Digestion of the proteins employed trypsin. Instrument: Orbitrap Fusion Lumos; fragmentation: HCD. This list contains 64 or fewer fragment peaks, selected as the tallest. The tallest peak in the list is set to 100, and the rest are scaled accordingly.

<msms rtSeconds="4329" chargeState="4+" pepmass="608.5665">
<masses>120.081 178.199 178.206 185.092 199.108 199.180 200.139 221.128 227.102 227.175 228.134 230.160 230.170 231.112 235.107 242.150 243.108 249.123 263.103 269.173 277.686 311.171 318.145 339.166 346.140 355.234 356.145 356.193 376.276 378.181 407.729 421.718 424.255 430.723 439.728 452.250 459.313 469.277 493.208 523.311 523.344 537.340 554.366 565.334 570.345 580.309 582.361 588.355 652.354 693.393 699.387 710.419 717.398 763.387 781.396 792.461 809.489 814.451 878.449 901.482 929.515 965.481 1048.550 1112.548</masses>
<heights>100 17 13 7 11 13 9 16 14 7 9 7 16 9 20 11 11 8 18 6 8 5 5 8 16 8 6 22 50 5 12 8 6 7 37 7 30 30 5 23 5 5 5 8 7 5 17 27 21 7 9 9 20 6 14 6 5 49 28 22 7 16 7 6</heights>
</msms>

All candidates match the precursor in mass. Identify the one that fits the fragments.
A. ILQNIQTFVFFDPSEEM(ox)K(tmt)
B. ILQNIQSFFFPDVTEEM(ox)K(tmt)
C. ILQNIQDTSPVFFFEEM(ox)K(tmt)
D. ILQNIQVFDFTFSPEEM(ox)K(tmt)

It is D, ILQNIQVFDFTFSPEEM(ox)K(tmt). Count the b and y ions that match: 10 for A, 9 for B, 9 for C and 14 for D.

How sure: 99%
Fragment annotation: immonium F at 120.081, SP internal at 185.092, PE-CO internal at 199.108, a2 at 199.180, NI-CO internal at 200.139, FT-CO internal at 221.128, PE internal at 227.102, b2 at 227.175, NI internal at 228.134, intact tag at 230.170, FT-H2O internal at 231.112, FS internal at 235.107, LQ internal at 242.150, QN internal at 243.108, FT internal at 249.123, FD internal at 263.103, b3 at 355.234, PEE internal at 356.145, LQN internal at 356.193, y1 at 376.276, y5-CH4SO 2+ at 407.729, y5-H2O 2+ at 430.723, y5 2+ at 439.728, b4-NH3 at 452.250, y2-CH4SO at 459.313, b4 at 469.277, y2 at 523.311, a5 at 554.366, b5-NH3 at 565.334, b5 at 582.361, y3-CH4SO at 588.355, y3 at 652.354, b6-NH3 at 693.393, b6 at 710.419, y4-CH4SO at 717.398, y4-H2O at 763.387, y4 at 781.396, b7-NH3 at 792.461, b7 at 809.489, y5-CH4SO at 814.451, y5 at 878.449, y6-CH4SO at 901.482, y6 at 965.481, y7-CH4SO at 1048.550, y7 at 1112.548